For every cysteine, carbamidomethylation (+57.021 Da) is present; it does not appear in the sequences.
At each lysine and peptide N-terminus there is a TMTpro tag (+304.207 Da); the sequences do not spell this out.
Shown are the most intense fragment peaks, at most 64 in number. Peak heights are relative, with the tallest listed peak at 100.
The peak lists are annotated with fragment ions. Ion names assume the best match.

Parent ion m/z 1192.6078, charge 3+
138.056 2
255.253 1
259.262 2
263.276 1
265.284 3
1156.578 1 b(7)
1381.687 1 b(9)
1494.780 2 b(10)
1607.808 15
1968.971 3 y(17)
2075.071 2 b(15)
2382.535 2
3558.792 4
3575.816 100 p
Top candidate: M[Oxidation]QHLNPDPQLIPEQITTDINPECLVSPR (0.60) / something else (0.40)

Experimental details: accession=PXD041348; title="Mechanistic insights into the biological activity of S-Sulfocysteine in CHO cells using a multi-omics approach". Taxonomy: Cricetulus griseus. Experimental condition: run type: fraction series; strain: CHO-K1 GS; material: cells; extract: tryptic peptides, high pH reversed-phase fraction; fraction: fraction 3. The enzyme used for digestion was trypsin. MS used: timsTOF Pro.